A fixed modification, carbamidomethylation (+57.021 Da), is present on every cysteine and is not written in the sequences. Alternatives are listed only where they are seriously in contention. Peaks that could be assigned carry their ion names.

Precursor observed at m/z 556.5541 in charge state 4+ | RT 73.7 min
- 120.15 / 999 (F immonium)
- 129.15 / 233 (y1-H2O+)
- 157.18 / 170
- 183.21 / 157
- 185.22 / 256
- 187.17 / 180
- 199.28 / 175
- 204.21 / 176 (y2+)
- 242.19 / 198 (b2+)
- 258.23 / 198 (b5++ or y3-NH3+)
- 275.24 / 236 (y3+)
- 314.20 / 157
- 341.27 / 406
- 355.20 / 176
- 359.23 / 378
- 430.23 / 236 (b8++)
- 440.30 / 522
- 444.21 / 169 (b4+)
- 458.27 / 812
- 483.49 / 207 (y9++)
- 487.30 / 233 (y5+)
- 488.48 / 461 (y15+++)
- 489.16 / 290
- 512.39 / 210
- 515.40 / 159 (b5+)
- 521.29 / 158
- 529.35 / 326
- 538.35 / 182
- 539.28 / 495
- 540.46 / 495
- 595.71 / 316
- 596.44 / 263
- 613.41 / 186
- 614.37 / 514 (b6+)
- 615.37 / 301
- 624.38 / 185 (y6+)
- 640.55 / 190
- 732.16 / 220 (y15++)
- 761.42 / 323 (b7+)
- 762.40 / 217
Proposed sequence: KLN(+0.98)SAVFPSAQGGPLMHVIAGK
How sure: strong, 90%
Not ruled out: none found
Formula: C100H163N27O28S | Mass error: -0.4 ppm | Share of listed intensity explained: 40% | Bonds covered: 11 of 21 | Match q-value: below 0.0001 | Neutral mass: 2222.187 Da

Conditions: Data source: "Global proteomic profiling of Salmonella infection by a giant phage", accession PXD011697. The specimen is from Salmonella phage SPN3US. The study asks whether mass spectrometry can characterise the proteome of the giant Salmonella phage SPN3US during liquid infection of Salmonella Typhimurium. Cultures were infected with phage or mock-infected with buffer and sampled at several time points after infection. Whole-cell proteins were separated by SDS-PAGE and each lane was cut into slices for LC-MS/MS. Experimental condition: material: cells; medium: M9CA medium with glucose. Peptides were produced with trypsin as the protease. The measurements were made on Orbitrap Fusion Lumos. Fragments were measured at unit resolution, so match them within 0.5 m/z.